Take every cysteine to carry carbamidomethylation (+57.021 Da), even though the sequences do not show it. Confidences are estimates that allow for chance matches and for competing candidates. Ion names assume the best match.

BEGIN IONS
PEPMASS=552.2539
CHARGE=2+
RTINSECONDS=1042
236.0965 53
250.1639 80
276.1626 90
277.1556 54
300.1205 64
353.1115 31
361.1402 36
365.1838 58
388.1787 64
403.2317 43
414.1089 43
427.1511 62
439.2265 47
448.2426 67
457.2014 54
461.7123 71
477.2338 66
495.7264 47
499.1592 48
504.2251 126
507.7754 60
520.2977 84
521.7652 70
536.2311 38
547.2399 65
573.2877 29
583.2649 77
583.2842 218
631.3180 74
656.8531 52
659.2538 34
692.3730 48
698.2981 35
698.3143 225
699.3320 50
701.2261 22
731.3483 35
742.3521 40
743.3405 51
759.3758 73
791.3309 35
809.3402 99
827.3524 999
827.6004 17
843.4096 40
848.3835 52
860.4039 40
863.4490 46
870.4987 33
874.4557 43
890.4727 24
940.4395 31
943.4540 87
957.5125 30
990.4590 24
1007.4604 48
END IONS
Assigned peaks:
276.1626  y2
277.1556  b2
439.2265  y3
461.7123  y8-H2O^2
583.2842  y5
698.3143  y6
809.3402  y7-H2O
827.3524  y7
940.4395  y8
Assignment: YIEDGSYTR
Probability: 0.99
Competing matches: -
Calculated mass: 1102.4931 Da | Mass error: +0.1 ppm | Matched intensity: 43% | From protein: TonB-linked outer membrane protein, SusC/RagA family (SAMN05444388_11728, A0A1M5VF23) | Residues: 919-927 | Species: Flavobacterium johnsoniae

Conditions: Taxonomy: Flavobacterium johnsoniae. Conditions of this sample: medium: CYE medium. Proteolytic enzyme: trypsin. Tandem mass spectra were obtained on timsTOF Pro.